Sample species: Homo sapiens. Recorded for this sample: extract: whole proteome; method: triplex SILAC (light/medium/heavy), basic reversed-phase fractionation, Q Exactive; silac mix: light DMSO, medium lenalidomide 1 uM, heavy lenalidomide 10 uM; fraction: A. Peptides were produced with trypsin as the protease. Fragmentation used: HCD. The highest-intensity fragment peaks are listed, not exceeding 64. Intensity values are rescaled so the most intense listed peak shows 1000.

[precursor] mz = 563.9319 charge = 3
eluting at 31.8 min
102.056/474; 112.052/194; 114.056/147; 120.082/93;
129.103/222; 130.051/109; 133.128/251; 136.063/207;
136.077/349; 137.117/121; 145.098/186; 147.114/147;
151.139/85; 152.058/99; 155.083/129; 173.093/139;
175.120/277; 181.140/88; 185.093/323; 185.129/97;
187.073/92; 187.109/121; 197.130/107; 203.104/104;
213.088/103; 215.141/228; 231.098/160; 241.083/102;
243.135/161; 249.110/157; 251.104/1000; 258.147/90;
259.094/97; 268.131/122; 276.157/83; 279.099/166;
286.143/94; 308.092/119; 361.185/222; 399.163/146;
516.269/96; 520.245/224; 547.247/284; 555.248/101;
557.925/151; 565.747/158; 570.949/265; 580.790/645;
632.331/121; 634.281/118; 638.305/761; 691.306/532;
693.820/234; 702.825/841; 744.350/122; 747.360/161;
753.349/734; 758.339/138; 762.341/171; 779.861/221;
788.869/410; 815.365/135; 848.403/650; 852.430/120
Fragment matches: 175.12 [y1], 361.19 [y3], 547.25 [y5], 634.28 [y6], 691.31 [y7], 762.34 [y8], 516.27 [y10 2+], 580.79 [y11 2+], 638.31 [y12 2+], 702.83 [y13 2+], 753.35 [y14 2+], 788.87 [y15 2+], 114.06 [b1], 185.09 [b2], 286.14 [b3], 815.37 [b7], 693.82 [b14 2+], 758.34 [b15 2+], 744.35 [y14-H2O 2+], 779.86 [y15-H2O 2+], 268.13 [b3-H2O], 520.25 [b10-NH3 2+], 258.15 [a3], 557.93 [parent-H2O 3+], 145.10 [int AT-CO], 155.08 [int AT-H2O], 173.09 [int AT], 185.13 [int LA], 187.07 [int GE], 203.10 [int TE-CO], 213.09 [int TE-H2O], 231.10 [int TE], 102.06 [immonium E]
Best match: [+42.0106]-AATEDERLAGSGEGER, 0.99
PTMs: acetylation on the N-terminus
Calculated mass: 1688.7602 Da
Share of listed intensity explained: 59%
Bond coverage: 14 of 15
From protein: Geranylgeranyl transferase type-1 subunit beta (PGGT1B, P53609)
Taxon: Homo sapiens